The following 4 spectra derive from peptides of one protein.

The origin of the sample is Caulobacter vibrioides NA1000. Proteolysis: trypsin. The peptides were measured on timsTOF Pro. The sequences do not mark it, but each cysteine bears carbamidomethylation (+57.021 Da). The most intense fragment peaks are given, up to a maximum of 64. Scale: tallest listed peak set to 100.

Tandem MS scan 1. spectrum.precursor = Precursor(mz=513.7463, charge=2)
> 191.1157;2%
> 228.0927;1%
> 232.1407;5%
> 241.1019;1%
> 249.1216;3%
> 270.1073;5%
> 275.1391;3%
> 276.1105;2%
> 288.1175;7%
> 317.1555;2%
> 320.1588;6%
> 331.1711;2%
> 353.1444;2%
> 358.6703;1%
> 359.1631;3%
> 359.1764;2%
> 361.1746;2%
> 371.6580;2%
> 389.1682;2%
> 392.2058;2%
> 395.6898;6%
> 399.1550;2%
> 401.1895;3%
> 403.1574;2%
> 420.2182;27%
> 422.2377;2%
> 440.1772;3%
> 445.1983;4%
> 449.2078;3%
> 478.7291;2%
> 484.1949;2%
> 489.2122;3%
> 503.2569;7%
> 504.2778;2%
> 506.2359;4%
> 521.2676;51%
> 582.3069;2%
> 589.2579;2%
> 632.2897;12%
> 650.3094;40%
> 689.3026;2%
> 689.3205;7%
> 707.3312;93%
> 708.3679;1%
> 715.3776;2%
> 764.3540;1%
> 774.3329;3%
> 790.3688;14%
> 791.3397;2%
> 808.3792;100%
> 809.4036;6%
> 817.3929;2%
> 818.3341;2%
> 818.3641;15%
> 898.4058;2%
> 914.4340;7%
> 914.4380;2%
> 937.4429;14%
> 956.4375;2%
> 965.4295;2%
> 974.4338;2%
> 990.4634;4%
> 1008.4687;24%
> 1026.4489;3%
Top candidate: AFTGETSTGR
Assignment confidence: 0.99
Assigned peaks: a2 at 191.1157, y2 at 232.1407, internal FT at 249.1216, internal TGE-H2O at 270.1073, internal TGE at 288.1175, b3 at 320.1588, internal TGET at 389.1682, y8-H2O++ at 395.6898, y4 at 420.2182, y5-H2O at 503.2569, y5 at 521.2676, b6-H2O at 589.2579, y6 at 650.3094, y7-H2O at 689.3205, y7 at 707.3312, y8-H2O at 790.3688, y8 at 808.3792, y9-H2O at 937.4429

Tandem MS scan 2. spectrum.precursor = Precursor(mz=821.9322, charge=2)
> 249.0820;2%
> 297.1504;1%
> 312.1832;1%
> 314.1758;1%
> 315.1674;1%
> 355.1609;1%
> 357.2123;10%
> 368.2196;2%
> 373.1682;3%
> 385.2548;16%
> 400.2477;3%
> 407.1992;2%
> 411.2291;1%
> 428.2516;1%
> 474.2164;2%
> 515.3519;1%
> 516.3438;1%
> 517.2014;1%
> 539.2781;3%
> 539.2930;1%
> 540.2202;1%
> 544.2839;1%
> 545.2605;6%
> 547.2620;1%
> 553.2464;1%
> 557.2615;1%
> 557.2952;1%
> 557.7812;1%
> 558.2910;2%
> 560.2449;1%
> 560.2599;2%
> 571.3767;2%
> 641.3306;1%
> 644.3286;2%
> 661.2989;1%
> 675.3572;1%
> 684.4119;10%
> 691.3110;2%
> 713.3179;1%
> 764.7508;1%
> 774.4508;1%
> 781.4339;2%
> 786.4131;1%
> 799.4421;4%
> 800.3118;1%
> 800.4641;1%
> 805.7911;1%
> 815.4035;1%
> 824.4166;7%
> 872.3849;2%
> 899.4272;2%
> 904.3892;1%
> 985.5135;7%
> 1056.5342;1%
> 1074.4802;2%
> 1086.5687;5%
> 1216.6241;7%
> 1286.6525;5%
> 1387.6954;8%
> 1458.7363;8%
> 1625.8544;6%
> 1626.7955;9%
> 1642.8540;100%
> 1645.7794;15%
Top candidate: ALATAETWDNGKPIR
Assignment confidence: 0.99
Assigned peaks: b4 at 357.2123, y3 at 385.2548, b5 at 428.2516, internal TWDN at 517.2014, b6-H2O at 539.2781, b6 at 557.2952, y6 at 684.4119, y7-H2O at 781.4339, y14++ at 786.4131, y7 at 799.4421, y8 at 985.5135, y9 at 1086.5687, y11 at 1286.6525, y12 at 1387.6954, y13 at 1458.7363, precursor at 1642.8540

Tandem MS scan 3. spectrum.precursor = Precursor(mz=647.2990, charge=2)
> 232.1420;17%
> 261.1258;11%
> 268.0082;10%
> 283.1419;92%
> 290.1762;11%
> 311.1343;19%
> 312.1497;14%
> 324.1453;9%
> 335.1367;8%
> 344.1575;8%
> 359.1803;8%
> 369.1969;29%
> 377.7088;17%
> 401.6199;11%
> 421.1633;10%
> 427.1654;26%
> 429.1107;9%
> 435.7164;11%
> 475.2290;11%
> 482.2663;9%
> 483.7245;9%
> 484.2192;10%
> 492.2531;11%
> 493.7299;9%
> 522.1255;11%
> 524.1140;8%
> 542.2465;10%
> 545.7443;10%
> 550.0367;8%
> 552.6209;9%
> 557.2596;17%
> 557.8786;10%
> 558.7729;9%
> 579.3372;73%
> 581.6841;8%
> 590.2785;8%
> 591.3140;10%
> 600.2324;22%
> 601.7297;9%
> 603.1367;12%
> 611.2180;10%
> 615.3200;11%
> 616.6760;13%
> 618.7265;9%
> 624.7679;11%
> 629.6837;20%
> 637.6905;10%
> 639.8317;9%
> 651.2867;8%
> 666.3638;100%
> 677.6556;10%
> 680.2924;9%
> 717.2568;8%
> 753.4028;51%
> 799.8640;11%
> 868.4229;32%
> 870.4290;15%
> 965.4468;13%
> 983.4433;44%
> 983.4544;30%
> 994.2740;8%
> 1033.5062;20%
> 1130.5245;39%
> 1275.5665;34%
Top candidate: YFDN[Deamidated]SSPIHGR
Assignment confidence: 0.99
Assigned peaks: y2 at 232.1420, a2 at 283.1419, y5++ at 290.1762, b2 at 311.1343, y3 at 369.1969, y9-NH3++ at 483.7245, y10-NH3++ at 557.2596, y5 at 579.3372, y6 at 666.3638, y7 at 753.4028, y8 at 868.4229, y9-H2O at 965.4468, y9 at 983.4544, y10 at 1130.5245

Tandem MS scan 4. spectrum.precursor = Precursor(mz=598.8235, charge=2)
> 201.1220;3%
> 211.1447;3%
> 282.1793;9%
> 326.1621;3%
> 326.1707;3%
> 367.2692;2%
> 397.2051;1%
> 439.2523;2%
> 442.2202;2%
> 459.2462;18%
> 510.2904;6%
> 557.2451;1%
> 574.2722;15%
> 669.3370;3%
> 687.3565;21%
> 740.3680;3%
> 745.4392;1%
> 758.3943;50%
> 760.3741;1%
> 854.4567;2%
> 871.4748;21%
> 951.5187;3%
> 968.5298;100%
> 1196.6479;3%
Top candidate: DIPLAIDHFR
Assignment confidence: 0.99
Assigned peaks: a2 at 201.1220, internal IP at 211.1447, internal PLA at 282.1793, b3 at 326.1707, b4 at 439.2523, y3-NH3 at 442.2202, y3 at 459.2462, b5 at 510.2904, y4-NH3 at 557.2451, y4 at 574.2722, y5 at 687.3565, y6 at 758.3943, y7-NH3 at 854.4567, y7 at 871.4748, y8 at 968.5298, precursor at 1196.6479

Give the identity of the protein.
Aldehyde dehydrogenase (CCNA_03695, A0A0H3CCV8).

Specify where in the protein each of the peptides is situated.
YFDNSSPIHGR (35-45), ALATAETWDNGKPIR (97-111), DIPLAIDHFR (117-126), AFTGETSTGR (237-246).

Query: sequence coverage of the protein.
covered=46; length=506 residues; coverage=9%